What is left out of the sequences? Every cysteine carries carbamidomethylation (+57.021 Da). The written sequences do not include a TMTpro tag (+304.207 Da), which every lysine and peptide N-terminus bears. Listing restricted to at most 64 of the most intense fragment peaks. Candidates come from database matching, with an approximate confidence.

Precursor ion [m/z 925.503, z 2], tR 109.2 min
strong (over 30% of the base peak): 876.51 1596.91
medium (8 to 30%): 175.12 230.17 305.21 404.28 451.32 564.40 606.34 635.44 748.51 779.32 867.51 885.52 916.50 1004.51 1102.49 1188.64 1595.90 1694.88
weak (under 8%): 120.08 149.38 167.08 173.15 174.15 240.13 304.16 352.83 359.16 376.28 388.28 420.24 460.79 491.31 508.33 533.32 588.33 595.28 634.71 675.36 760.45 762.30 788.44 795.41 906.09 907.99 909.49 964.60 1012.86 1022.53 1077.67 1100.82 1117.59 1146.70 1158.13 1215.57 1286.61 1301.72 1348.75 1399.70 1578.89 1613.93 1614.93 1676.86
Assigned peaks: 876.51 [precursor-H3PO4^2+], 451.32 [y1], 404.28 [b1], 748.51 [y4], 606.34 [b3], 564.40 [y2], 305.21 [cleaved tag], 1188.64 [b9-H3PO4], 916.50 [precursor-H2O^2+], 1004.51 [b7-H3PO4], 1102.49 [b7], 635.44 [y3], 675.36 [b4-H3PO4], 376.28 [a1], 1117.59 [b8-H3PO4], 1348.75 [y10-H3PO4], 1301.72 [b10-H3PO4], 1399.70 [b10], 1215.57 [b8], 1146.70 [y8-H3PO4], 964.60 [y6], 1286.61 [b9], 1077.67 [y7], 588.33 [b3-H2O], 491.31 [b2], 788.44 [b5-H3PO4]
Rank 1: VSDS(ph)LTDLALK, probability 99%
PTMs: phosphorylation on S4
Share of listed intensity explained: 55%
Bond coverage: 9 of 10
Protein: Activating signal cointegrator 1 complex subunit 3 (ASCC3, Q8N3C0)
Observed mass: 1848.991 Da
Order taken from the database: T6-D7

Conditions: Species in the dataset: Homo sapiens and Bos taurus. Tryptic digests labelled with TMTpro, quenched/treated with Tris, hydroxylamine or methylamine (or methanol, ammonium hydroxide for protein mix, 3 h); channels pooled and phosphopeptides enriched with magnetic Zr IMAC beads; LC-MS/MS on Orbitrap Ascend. Experimental condition: strain: Expi293; material: cell line tryptic peptides; treatment: pooled quench conditions; extract: phosphopeptide enriched (Zr IMAC); pooled channels: Tris, hydroxylamine, methylamine quench. Protease used: trypsin. Acquisition details: instrument Orbitrap Ascend, fragmentation HCD.